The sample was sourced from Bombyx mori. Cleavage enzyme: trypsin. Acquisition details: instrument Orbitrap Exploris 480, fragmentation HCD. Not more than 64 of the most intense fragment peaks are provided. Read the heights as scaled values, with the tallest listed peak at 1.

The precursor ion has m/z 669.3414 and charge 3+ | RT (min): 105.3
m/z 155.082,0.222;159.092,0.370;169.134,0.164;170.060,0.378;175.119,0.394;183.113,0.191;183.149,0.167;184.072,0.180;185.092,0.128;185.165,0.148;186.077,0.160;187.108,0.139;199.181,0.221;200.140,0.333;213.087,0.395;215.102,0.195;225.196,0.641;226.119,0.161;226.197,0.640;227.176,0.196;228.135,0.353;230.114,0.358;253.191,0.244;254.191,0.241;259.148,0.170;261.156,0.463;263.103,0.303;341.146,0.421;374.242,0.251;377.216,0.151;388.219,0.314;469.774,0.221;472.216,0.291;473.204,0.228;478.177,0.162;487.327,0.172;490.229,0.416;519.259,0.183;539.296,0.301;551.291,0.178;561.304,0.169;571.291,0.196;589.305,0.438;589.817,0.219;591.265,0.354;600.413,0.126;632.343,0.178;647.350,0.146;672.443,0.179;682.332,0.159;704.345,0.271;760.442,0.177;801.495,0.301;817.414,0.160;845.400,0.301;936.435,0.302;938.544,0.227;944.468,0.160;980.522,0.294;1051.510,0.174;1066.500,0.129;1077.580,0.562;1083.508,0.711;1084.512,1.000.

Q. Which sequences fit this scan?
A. QVFDVPDQPGYC(+57.02)LLLNK (near certain)

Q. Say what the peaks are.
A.
| m/z | ion |
|---|---|
| 200.14 | a2 |
| 228.14 | b2 |
| 261.16 | y2 |
| 341.15 | int. PDQ |
| 374.24 | y3 |
| 472.22 | b4-H2O |
| 473.20 | b4-NH3 |
| 478.18 | int. PGYC(+57.02) |
| 487.33 | y4 |
| 490.23 | b4 |
| 539.30 | y9(2+) |
| 561.30 | a5 |
| 571.29 | b5-H2O |
| 589.31 | b5 |
| 591.27 | int. PGYC(+57.02)L |
| 600.41 | y5 |
| 704.35 | int. PGYC(+57.02)LL |
| 760.44 | y6 |
| 980.52 | y8 |
| 1066.50 | b10-NH3 |
| 1077.58 | y9 |
| 1083.51 | b10 |